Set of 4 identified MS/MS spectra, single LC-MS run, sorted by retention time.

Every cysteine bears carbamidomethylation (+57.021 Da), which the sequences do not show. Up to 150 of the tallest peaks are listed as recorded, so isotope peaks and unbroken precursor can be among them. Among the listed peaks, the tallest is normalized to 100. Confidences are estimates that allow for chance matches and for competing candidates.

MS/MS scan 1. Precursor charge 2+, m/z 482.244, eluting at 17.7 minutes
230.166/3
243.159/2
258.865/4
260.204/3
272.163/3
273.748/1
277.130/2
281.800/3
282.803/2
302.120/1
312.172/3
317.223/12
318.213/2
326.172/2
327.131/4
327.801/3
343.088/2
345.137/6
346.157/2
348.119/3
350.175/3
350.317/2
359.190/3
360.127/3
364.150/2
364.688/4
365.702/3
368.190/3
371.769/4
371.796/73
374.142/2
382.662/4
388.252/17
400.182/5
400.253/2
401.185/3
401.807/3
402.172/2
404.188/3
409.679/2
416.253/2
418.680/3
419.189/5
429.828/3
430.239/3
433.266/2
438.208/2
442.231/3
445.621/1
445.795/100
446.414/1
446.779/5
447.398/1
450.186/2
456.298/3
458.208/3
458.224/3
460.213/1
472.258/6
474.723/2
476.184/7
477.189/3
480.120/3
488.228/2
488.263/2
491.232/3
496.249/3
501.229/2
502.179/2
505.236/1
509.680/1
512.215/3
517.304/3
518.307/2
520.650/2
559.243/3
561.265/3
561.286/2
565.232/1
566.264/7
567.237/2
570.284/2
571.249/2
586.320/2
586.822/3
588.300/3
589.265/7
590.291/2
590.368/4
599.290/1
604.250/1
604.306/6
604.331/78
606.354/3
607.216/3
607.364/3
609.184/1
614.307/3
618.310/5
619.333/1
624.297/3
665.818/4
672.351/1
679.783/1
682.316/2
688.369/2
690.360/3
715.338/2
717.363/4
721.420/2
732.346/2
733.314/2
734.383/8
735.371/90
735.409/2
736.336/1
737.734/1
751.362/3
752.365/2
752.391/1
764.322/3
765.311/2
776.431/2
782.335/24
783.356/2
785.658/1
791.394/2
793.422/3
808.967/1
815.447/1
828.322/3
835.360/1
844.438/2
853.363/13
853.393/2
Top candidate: EVMSEAGIK (very strong)
Taxon: Brucella abortus
Peak annotations: 317.223 -> y(3); 359.190 -> y(7)-18^2; 368.190 -> y(7)^2; 388.252 -> y(4); 517.304 -> y(5); 518.307 -> y(5) 13C; 586.320 -> y(6)-18; 604.331 -> y(6); 717.363 -> y(7)-18; 735.371 -> y(7)

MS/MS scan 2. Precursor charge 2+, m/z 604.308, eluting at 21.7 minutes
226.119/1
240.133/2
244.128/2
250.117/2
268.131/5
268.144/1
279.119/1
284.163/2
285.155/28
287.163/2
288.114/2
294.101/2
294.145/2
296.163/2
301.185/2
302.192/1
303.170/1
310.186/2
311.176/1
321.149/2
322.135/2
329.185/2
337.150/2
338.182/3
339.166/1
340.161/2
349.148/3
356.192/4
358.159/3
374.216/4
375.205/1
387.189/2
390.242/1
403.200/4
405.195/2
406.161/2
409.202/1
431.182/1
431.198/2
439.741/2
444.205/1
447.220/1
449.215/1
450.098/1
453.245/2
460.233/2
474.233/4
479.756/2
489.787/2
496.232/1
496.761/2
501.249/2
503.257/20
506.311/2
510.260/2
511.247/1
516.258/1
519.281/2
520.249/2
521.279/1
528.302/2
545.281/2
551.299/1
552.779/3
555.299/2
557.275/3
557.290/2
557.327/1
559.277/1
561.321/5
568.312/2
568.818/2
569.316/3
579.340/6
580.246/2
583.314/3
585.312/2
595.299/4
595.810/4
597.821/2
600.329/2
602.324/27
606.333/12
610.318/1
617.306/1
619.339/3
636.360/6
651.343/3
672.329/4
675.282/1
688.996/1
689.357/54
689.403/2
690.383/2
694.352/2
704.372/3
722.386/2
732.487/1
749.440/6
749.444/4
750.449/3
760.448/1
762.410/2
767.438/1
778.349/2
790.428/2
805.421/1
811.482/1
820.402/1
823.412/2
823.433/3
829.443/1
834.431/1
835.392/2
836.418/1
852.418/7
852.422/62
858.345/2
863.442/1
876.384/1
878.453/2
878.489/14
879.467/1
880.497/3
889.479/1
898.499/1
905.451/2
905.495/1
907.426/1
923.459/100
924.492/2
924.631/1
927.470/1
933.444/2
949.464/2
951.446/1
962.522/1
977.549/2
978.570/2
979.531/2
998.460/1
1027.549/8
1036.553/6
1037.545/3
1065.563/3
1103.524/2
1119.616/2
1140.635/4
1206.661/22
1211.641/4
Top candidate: NGIAYSVEQAR (very strong)
Taxon: Brucella abortus
Peak annotations: 268.131 -> b(3)-17; 285.155 -> b(3); 338.182 -> b(4)-18; 339.166 -> b(4)-17; 356.192 -> b(4); 374.216 -> y(3); 501.249 -> b(5)-18; 503.257 -> y(4); 510.260 -> y(9)-17^2; 595.299 -> precursor-18^2; 602.324 -> y(5); 672.329 -> y(6)-17; 689.357 -> y(6); 835.392 -> y(7)-17; 852.422 -> y(7); 905.451 -> y(8)-18; 923.459 -> y(8); 1036.553 -> y(9)

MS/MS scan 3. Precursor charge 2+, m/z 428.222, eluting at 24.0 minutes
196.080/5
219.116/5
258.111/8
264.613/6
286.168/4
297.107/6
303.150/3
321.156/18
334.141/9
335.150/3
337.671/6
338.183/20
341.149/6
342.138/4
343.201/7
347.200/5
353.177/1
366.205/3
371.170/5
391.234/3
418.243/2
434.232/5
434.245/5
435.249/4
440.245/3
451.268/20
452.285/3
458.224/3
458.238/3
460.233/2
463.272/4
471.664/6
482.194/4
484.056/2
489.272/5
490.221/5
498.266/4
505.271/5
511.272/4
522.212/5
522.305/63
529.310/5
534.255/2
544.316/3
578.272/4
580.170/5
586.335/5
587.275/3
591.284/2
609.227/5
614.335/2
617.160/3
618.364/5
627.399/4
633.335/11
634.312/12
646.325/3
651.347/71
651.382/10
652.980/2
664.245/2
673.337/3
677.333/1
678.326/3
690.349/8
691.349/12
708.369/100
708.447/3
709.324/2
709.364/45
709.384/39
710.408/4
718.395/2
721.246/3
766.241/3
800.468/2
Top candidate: FGEALYR (very strong)
Taxon: Brucella abortus
Peak annotations: 258.111 -> internal GEA; 321.156 -> y(2)-17; 334.141 -> b(3); 338.183 -> y(2); 434.245 -> y(3)-17; 451.268 -> y(3); 522.305 -> y(4); 633.335 -> y(5)-18; 651.347 -> y(5); 691.349 -> y(6)-17; 708.369 -> y(6)

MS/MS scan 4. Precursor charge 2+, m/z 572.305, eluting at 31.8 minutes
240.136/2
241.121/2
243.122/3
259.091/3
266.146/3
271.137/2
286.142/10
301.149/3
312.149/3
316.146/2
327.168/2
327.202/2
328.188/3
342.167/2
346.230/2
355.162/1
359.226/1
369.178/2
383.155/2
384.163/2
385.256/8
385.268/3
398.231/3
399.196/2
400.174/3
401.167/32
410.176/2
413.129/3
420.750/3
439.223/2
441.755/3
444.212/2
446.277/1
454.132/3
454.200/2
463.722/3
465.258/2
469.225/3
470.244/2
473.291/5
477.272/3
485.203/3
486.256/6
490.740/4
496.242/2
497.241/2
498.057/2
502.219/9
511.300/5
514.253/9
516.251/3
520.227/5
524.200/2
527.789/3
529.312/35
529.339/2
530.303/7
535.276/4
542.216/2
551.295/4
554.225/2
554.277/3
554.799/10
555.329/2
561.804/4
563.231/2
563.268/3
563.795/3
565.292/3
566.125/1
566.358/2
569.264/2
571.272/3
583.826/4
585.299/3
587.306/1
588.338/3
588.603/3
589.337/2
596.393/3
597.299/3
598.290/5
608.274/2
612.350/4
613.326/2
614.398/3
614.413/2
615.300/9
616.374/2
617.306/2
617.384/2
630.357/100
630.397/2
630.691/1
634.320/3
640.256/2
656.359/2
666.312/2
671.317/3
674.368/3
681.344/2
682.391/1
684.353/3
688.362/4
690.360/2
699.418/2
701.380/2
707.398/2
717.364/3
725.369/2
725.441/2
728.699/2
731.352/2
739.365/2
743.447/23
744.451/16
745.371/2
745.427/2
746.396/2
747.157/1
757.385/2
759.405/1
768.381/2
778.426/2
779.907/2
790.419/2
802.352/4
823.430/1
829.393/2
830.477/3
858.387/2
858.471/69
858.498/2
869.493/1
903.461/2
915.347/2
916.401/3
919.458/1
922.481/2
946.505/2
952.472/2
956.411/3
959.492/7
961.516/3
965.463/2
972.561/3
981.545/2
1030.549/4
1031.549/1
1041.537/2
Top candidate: GDIDLTGSPLR (very strong)
Taxon: Brucella abortus
Peak annotations: 286.142 -> b(3); 383.155 -> b(4)-18; 385.256 -> y(3); 401.167 -> b(4); 477.272 -> y(9)-18^2; 486.256 -> a(5); 496.242 -> b(5)-18; 511.300 -> y(5)-18; 514.253 -> b(5); 529.312 -> y(5); 535.276 -> y(10)-17^2; 563.795 -> precursor-17^2; 587.306 -> a(6); 597.299 -> b(6)-18; 612.350 -> y(6)-18; 613.326 -> y(6)-17; 615.300 -> b(6); 630.357 -> y(6); 725.441 -> y(7)-18; 743.447 -> y(7); 744.451 -> y(7) 13C; 858.471 -> y(8)

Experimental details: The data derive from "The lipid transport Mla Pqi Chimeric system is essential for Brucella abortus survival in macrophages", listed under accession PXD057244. Species sampled: Brucella abortus. The sample: material: cell lysate; extract: Strep-tag affinity pull-down of MpcA (MagStrep XT beads). The peptides result from digestion with trypsin. Instrument: timsTOF Pro.